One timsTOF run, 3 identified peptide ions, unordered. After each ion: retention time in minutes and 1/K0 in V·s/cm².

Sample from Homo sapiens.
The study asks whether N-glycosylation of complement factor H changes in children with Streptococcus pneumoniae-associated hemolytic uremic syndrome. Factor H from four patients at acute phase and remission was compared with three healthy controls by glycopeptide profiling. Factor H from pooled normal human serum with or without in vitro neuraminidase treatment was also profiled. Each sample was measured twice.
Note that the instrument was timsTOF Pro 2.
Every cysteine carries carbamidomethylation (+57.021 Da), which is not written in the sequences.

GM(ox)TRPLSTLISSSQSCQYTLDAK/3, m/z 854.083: 14.0 min, 1/K0 0.981
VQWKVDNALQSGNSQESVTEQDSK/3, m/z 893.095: 11.4 min, 1/K0 0.946
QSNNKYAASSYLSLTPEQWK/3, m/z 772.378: 15.1 min, 1/K0 0.920